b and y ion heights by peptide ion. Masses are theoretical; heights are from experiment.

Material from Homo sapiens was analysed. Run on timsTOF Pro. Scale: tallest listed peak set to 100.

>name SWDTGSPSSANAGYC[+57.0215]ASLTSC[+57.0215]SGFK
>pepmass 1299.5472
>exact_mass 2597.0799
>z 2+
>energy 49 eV
389.146: 100 = b3+
598.265: 39 = y5+
634.247: 20 = b6+
905.364: 28 = b9+
976.401: 26 = b10+
1057.498: 4 = y10+
1090.444: 7 = b11+
1161.481: 14 = b12+
1381.566: 22 = b14+
1437.614: 19 = y13+

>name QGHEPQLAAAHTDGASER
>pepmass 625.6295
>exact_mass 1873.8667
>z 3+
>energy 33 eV
323.146: 40 = b3+
519.252: 44 = y5+
543.252: 90 = y11++
599.794: 100 = y12++
634.279: 45 = y6+
712.350: 78 = y14++
735.327: 59 = y7+
872.386: 58 = y8+
932.458: 33 = b9+
943.423: 56 = y9+
1014.460: 62 = y10+

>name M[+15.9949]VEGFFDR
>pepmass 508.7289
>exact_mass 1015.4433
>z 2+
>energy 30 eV
247.111: 33 = b2+
290.146: 87 = y2+
376.154: 35 = b3+
437.214: 45 = y3+
584.283: 60 = y4+
641.304: 100 = y5+
727.312: 50 = b6+
770.347: 38 = y6+
869.415: 34 = y7+

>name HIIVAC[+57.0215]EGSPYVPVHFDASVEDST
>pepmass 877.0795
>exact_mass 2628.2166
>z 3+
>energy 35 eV
207.098: 75 = y2+
364.234: 55 = b3+
451.167: 70 = y4+
463.303: 51 = b4+
484.237: 29 = b9++
532.763: 54 = b10++
534.340: 57 = b5+
550.235: 76 = y5+
614.295: 58 = b11++
637.268: 60 = y6+
652.294: 67 = y12++
663.829: 64 = b12++
694.370: 15 = b6+
823.332: 40 = y8+
823.413: 32 = b7+
830.419: 95 = b15++
880.435: 15 = b8+
961.467: 68 = b17++
967.467: 89 = b9+
968.434: 41 = y18++
970.400: 6 = y9+
996.985: 100 = b18++
1040.501: 50 = b19++
1090.036: 38 = b20++
1107.459: 7 = y10+
1154.557: 73 = b21++
1206.527: 68 = y11+
1212.070: 39 = b22++
1227.583: 51 = b11+
1246.586: 40 = y23++
1255.586: 80 = b23++
1303.580: 36 = y12+
1402.649: 30 = y13+